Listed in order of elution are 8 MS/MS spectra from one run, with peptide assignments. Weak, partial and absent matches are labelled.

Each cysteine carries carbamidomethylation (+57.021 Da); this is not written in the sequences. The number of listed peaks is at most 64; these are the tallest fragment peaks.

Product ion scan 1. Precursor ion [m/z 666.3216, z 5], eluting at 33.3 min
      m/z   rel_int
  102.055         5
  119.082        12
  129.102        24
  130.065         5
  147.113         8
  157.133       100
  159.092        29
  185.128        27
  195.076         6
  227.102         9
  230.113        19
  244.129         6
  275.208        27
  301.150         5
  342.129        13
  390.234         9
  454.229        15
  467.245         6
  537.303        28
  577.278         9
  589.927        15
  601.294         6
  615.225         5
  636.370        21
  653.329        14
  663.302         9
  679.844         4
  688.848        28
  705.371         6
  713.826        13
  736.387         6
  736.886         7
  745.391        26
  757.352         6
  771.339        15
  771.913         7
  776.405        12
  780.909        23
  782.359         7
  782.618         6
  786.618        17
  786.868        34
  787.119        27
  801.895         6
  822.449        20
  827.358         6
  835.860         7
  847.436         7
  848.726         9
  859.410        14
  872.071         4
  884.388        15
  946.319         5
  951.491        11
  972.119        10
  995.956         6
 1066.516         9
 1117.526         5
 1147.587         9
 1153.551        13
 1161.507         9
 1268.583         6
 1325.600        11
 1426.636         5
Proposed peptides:
* AITQGN[+0.9840]KAPARPAPDAPEDTGDSDEWVFDKK, possible
* AITQ[+0.9840]GNKAPARPAPDAPEDTGDSDEWVFDKK, unlikely
* AITQGNKAPAR[+0.9840]PAPDAPEDTGDSDEWVFDKK, unlikely
The peaks do not settle the modification site.
Ion assignments (best match): 147.11 y1, 275.21 y2, 390.23 y3, 537.30 y4, 636.37 y5, 822.45 y6, 951.49 y7, 1066.52 y8, 1153.55 y9, 577.28 y9^2, 1268.58 y10, 1325.60 y11, 663.30 y11^2, 1426.64 y12, 713.83 y12^2, 771.34 y13^2, 835.86 y14^2, 884.39 y15^2, 589.93 y15^3, 872.07 y24^3, 972.12 y27^3, 185.13 b2, 745.39 b15^2, 780.91 b16^2, 129.10 y1-H2O, 467.25 y7-H2O^2, 454.23 b5-NH3, 736.39 b15-H2O^2, 157.13 a2, 227.10 int PE, 230.11 int TQ, 244.13 int N[+0.9840]K, 301.15 int GN[+0.9840]K, 342.13 int PED, 615.23 int PEDTGD, 102.06 imm. E, 159.09 imm. W, 736.89 b15-H2O^2 iso1

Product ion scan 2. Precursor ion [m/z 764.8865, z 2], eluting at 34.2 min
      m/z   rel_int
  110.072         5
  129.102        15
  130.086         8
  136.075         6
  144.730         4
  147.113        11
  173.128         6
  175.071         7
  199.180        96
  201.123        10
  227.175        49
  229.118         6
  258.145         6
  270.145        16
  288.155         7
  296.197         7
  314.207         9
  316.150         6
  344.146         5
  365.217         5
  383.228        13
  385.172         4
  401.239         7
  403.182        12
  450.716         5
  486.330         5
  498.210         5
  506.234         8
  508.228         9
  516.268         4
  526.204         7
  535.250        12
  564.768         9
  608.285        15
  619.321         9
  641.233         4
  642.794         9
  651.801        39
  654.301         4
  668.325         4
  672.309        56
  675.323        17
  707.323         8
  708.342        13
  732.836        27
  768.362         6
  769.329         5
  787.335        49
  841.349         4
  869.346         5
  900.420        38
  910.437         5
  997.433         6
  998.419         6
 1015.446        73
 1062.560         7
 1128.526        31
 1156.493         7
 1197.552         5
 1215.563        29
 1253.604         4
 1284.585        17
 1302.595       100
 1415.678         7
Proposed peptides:
* LLSSLDIDHN[-17.0265]QYK, possible
* LLSSLDIDHNQ[-17.0265]YK, unlikely
The peaks do not settle the modification site.
Ion assignments (best match): 147.11 y1, 535.25 y4, 672.31 y5, 787.34 y6, 900.42 y7, 450.72 y7^2, 1015.45 y8, 508.23 y8^2, 1128.53 y9, 564.77 y9^2, 1215.56 y10, 608.29 y10^2, 1302.60 y11, 651.80 y11^2, 1415.68 y12, 708.34 y12^2, 227.18 b2, 314.21 b3, 401.24 b4, 129.10 y1-H2O, 130.09 y1-NH3, 769.33 y6-H2O, 997.43 y8-H2O, 998.42 y8-NH3, 1197.55 y10-H2O, 1284.59 y11-H2O, 642.79 y11-H2O^2, 296.20 b3-H2O, 383.23 b4-H2O, 199.18 a2, 173.13 int LS-CO, 175.07 int SS, 201.12 int LS, 229.12 int LD, 270.15 int LSS-H2O, 288.16 int LSS, 316.15 int SLD, 344.15 int DID, 403.18 int SSLD, 526.20 int HN[-17.0265]QY, 110.07 imm. H, 136.08 imm. Y

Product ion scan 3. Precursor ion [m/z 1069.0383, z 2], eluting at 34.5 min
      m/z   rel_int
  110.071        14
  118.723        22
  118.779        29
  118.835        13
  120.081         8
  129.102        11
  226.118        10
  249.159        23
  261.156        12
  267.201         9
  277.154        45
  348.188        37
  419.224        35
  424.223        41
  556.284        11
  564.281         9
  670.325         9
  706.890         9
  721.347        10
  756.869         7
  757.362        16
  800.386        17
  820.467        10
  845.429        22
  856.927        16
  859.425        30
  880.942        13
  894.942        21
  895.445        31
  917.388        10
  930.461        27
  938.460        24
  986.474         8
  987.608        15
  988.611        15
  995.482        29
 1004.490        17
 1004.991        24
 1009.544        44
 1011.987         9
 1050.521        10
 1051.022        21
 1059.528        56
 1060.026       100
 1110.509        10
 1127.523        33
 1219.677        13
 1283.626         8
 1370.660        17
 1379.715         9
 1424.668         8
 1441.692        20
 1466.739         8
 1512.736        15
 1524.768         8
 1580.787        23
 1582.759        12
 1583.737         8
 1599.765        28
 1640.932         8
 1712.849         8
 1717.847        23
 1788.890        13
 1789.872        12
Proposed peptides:
* LYFLSAASRPLCSGGHASNK picked at isotope +1, confident
Mods: only the fixed ones
Ion assignments: 261.16 y2, 348.19 y3, 419.22 y4, 556.28 y5, 670.33 y7, 757.36 y8, 917.39 y9, 1127.52 y11, 1283.63 y12, 1370.66 y13, 1441.69 y14, 721.35 y14^2, 1512.74 y15, 756.87 y15^2, 1599.77 y16, 800.39 y16^2, 1712.85 y17, 856.93 y17^2, 930.46 y18^2, 1011.99 y19^2, 277.15 b2, 424.22 b3, 1009.54 b9, 1219.68 b11, 1379.72 b12, 1466.74 b13, 1580.79 b15, 1717.85 b16, 859.43 b16^2, 1788.89 b17, 894.94 b17^2, 938.46 b18^2, 995.48 b19^2, 129.10 y1-H2O, 1110.51 y11-NH3, 1424.67 y14-NH3, 986.47 b19-H2O^2, 249.16 a2, 1059.53 parent-H2O^2, 1060.03 parent-NH3^2, 110.07 imm. H, 120.08 imm. F, 895.45 b17^2 iso1

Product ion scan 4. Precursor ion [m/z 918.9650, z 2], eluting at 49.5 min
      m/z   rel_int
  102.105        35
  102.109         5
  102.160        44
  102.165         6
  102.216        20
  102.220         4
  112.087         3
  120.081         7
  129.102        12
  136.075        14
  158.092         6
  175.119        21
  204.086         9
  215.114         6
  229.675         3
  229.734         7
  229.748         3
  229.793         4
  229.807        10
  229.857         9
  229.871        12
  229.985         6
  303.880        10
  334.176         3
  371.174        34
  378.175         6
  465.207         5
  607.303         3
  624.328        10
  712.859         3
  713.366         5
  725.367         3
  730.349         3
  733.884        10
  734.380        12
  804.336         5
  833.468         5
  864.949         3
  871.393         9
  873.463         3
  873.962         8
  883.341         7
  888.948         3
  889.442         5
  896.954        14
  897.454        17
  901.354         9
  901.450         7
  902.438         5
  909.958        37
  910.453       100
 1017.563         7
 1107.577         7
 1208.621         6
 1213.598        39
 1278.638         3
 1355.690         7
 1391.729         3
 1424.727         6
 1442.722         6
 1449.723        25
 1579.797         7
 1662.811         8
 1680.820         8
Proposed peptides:
* CPLPRPW[+15.9949]ALTFSYGR, possible
* CPLPRP[+15.9949]WALTFSYGR, unlikely
The peaks do not settle the modification site.
Ion assignments (best match): 175.12 y1, 730.35 y6, 1213.60 y10, 607.30 y10^2, 733.88 y12^2, 371.17 b3, 624.33 b5, 1107.58 b9, 1208.62 b10, 1355.69 b11, 1442.72 b12, 1662.81 b14, 158.09 y1-NH3, 215.11 y2-NH3, 378.18 y3-NH3, 465.21 y4-NH3, 897.45 y8-NH3, 1449.72 y12-NH3, 725.37 y12-NH3^2, 712.86 b12-H2O^2, 909.96 parent-H2O^2, 910.45 parent-NH3^2, 112.09 imm. R-NH3, 120.08 imm. F, 136.08 imm. Y, 713.37 b12-H2O^2 iso1, 734.38 y12^2 iso1

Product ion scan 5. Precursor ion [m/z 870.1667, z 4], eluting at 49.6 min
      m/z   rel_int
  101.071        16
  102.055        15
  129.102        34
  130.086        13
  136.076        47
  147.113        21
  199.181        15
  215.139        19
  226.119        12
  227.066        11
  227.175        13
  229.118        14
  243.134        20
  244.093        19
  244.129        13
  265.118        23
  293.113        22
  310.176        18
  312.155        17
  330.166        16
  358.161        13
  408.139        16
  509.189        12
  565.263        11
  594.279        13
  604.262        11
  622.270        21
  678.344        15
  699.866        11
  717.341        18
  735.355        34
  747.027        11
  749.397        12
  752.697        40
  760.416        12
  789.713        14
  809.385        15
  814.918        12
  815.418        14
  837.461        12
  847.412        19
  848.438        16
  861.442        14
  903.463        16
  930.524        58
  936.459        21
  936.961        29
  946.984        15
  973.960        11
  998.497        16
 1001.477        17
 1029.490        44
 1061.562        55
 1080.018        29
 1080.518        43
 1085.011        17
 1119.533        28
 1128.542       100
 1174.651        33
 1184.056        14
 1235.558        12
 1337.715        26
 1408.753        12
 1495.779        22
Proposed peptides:
* YEDTLLLEDQPTGENEMVIMRPGNKYEYK picked at isotope +2, confident
Mods: none
Ion assignments: 147.11 y1, 310.18 y2, 244.13 y5^3, 998.50 y8, 699.87 y11^2, 749.40 y12^2, 814.92 y13^2, 936.46 y15^2, 1029.49 y17^2, 1080.02 y18^2, 1128.54 y19^2, 752.70 y19^3, 293.11 b2, 408.14 b3, 509.19 b4, 622.27 b5, 735.36 b6, 848.44 b7, 129.10 y1-H2O, 130.09 y1-NH3, 1119.53 y19-H2O^2, 1184.06 y20-NH3^2, 604.26 b5-H2O, 717.34 b6-H2O, 265.12 a2, 594.28 a5, 199.18 int LL-CO, 215.14 int TL, 226.12 int QP, 227.18 int LL, 243.13 int LE, 244.09 int DQ, 312.16 int DTL-H2O, 330.17 int DTL, 358.16 int LED, 101.07 imm. Q, 102.06 imm. E, 136.08 imm. Y, 815.42 y13^2 iso1, 936.96 y15^2 iso1, 1080.52 y18^2 iso1

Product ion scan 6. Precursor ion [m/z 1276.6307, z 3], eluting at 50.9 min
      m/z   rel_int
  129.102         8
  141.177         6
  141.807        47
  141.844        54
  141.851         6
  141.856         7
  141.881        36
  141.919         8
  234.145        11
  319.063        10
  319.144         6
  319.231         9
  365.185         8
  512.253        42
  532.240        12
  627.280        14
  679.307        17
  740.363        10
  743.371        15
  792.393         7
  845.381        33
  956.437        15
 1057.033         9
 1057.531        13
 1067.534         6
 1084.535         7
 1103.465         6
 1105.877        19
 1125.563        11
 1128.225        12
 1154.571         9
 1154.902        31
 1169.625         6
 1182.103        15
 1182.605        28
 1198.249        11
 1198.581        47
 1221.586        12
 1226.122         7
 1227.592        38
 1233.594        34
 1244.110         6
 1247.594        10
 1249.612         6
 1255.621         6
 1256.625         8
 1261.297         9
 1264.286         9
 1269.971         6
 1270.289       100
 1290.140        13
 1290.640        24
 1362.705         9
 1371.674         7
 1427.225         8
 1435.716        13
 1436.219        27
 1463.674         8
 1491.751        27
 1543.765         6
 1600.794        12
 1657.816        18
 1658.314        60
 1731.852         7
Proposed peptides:
* IMAEREDEELLRPVTTTQHLSEYKSELDFMSK picked at isotope +2, probable
Mods: none
Ion assignments: 234.15 y2, 365.19 y3, 512.25 y4, 627.28 y5, 740.36 y6, 956.44 y8, 1084.54 y9, 1247.59 y10, 1463.67 y12, 845.38 b7, 1103.47 b9, 743.37 b12^2, 1057.03 b18^2, 1125.56 b19^2, 1182.10 b20^2, 1290.14 b22^2, 1371.67 b23^2, 1435.72 b24^2, 1543.77 b26^2, 1657.82 b28^2, 129.10 y1-H2O, 1270.29 parent-NH3^3, 1057.53 b18^2 iso1, 1182.61 b20^2 iso1, 1290.64 b22^2 iso1, 1436.22 b24^2 iso1, 1658.31 b28^2 iso1

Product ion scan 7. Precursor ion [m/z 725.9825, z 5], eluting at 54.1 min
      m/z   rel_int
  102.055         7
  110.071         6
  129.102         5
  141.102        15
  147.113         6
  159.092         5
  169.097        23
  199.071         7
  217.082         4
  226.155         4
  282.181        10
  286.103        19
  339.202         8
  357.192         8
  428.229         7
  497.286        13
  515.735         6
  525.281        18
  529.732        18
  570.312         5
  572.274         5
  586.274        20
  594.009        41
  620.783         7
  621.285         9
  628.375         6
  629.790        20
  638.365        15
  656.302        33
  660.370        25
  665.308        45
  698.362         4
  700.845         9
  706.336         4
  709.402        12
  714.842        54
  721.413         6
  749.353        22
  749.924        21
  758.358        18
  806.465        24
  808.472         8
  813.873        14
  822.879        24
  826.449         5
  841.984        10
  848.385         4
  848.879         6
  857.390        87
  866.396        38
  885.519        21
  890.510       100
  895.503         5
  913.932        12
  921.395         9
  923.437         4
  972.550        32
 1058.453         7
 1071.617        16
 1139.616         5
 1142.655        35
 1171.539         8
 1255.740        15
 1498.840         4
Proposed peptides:
* NRGSNMFNHLSAVSESIPALGWIAVSPKPGPYVK picked at isotope +2, confident
Mods: none
Ion assignments: 147.11 y1, 660.37 y6, 885.52 y8, 972.55 y9, 1071.62 y10, 1142.66 y11, 1255.74 y12, 628.38 y12^2, 721.41 y13^2, 1498.84 y14, 749.92 y14^2, 806.47 y15^2, 841.98 y16^2, 890.51 y17^2, 594.01 y17^3, 921.40 b8, 1058.45 b9, 529.73 b9^2, 1171.54 b10, 586.27 b10^2, 629.79 b11^2, 665.31 b12^2, 714.84 b13^2, 758.36 b14^2, 822.88 b15^2, 866.40 b16^2, 129.10 y1-H2O, 1139.62 y22-NH3^2, 620.78 b11-H2O^2, 656.30 b12-H2O^2, 706.34 b13-NH3^2, 749.35 b14-H2O^2, 813.87 b15-H2O^2, 857.39 b16-H2O^2, 913.93 b17-H2O^2, 141.10 int PA-CO, 169.10 int PA, 199.07 int SE-H2O, 217.08 int SE, 226.16 int PK, 282.18 int IPA, 339.20 int PALG, 357.19 int LGW, 428.23 int ALGW, 525.28 int PALGW, 638.37 int PALGWI, 102.06 imm. E, 110.07 imm. H, 159.09 imm. W, 621.29 b11-H2O^2 iso1

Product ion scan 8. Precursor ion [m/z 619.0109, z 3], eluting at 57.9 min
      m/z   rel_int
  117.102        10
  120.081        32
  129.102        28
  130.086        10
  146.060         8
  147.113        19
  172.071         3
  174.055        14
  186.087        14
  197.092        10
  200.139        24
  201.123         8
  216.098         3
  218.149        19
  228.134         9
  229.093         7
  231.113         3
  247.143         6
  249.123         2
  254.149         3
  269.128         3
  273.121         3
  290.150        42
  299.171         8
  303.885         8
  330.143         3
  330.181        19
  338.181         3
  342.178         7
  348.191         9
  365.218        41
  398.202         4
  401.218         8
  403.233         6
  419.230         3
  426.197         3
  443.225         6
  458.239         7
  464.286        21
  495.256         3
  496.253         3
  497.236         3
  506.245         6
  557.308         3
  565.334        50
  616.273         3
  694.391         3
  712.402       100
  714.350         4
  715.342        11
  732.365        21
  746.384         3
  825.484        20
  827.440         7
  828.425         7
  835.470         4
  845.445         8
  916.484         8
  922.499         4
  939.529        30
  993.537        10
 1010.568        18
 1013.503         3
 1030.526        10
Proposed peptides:
* VW[+3.9949]ITNGGLANIFTVFAK, probable
Mods: oxidation to kynurenine on W2; Mass error: +3.7 ppm
Ion assignments: 147.11 y1, 218.15 y2, 365.22 y3, 464.29 y4, 565.33 y5, 712.40 y6, 825.48 y7, 939.53 y8, 1010.57 y9, 290.15 b2, 403.23 b3, 732.37 b7, 845.45 b8, 916.48 b9, 1030.53 b10, 129.10 y1-H2O, 130.09 y1-NH3, 200.14 y2-H2O, 201.12 y2-NH3, 348.19 y3-NH3, 694.39 y6-H2O, 922.50 y8-NH3, 993.54 y9-NH3, 714.35 b7-H2O, 715.34 b7-NH3, 827.44 b8-H2O, 828.43 b8-NH3, 1013.50 b10-NH3, 172.07 int NG, 186.09 int AN, 216.10 int TN, 228.13 int NI, 229.09 int NGG, 231.11 int FT-H2O, 247.14 int VF, 249.12 int FT, 273.12 int TNG, 299.17 int LAN, 330.14 int TNGG, 342.18 int NGGL, 419.23 int TVFA, 495.26 int FTVF, 120.08 imm. F

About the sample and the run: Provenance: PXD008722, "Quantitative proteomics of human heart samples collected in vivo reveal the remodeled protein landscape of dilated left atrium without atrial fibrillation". The sample originates from Homo sapiens. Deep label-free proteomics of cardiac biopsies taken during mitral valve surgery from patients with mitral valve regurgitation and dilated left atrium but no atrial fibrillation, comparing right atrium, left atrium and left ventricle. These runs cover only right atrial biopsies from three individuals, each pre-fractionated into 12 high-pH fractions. The sample: material: right atrium biopsy; clinical group: mitral valve regurgitation; fraction: 7. The enzyme used for digestion was trypsin. MS/MS on Q Exactive, fragmentation by HCD.